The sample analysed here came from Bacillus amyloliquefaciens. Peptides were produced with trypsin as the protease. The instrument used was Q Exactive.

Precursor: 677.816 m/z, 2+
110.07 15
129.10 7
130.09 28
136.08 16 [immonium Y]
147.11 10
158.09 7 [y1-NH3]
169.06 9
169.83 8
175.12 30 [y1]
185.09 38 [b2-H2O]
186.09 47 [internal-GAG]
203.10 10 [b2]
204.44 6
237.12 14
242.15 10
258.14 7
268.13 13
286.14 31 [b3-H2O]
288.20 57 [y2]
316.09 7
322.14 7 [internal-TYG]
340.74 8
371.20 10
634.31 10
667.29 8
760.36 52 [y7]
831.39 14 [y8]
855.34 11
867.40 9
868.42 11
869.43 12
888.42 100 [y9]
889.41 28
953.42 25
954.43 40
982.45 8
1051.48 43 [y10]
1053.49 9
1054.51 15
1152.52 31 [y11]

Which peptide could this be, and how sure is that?
- TTTYGAGADNDLR | very high

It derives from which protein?
UDP-N-acetylmuramoyl-tripeptide--D-alanyl-D-alanine ligase (murF, A0AAP4DJD7), residues 239 to 251.

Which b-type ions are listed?
b2.

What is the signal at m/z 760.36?
The peak at m/z 760.36 comes from y7, that is, the last 7 residues (GADNDLR), charge 1+.

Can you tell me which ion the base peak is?
It is y9 at m/z 888.42: the last 9 residues (GAGADNDLR), charge 1+.